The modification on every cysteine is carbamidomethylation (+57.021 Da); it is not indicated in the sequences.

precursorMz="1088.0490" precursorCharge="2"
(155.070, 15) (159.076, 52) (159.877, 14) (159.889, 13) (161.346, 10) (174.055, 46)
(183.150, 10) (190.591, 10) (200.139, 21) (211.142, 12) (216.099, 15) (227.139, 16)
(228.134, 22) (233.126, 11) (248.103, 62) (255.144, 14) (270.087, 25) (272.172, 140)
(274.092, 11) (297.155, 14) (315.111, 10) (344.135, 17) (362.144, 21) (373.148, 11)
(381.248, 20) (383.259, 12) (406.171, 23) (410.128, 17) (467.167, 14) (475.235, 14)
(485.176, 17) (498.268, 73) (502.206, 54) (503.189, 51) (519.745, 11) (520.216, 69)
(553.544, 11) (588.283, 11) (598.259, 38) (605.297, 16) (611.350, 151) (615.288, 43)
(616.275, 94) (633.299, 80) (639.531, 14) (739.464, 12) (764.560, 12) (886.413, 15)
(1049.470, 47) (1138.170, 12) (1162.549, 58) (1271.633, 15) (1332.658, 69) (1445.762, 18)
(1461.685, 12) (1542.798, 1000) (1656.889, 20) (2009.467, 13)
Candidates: {"SAGW[Trp->Kynurenin]NIPIGLLYCDLPEPR": "90%"}
Calculated monoisotopic mass: 2174.0830 Da; Precursor error: +0.2 ppm; Matched intensity: 81%; Bond coverage: 13 of 18; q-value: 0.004; Source protein: Serotransferrin (TF, P02787); Residues: 144-162; Organism: Homo sapiens; Neutral mass: 2174.083 Da
Assigned peaks: 159.08 = b2, 200.14 = int NI-28, 216.10 = b3, 228.13 = int NI, 248.10 = int GW[Trp->Kynurenin], 255.14 = y2-17, 272.17 = y2, 362.14 = int GW[Trp->Kynurenin]N, 381.25 = int IPIG, 406.17 = b4, 498.27 = y4, 502.21 = b5-18, 503.19 = b5-17, 520.22 = b5, 611.35 = y5, 615.29 = b6-18, 616.28 = b6-17, 633.30 = b6, 886.41 = y7, 1049.47 = y8, 1162.55 = y9, 1332.66 = y11, 1445.76 = y12, 1542.80 = y13

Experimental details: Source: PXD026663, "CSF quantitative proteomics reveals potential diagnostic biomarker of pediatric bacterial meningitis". Material from Homo sapiens was analysed. Sample details: material: cerebrospinal fluid. Digest: trypsin. Spectra were acquired on Q Exactive. Multiply charged fragments may be listed at their singly charged m/z, since the data were charge-deconvoluted.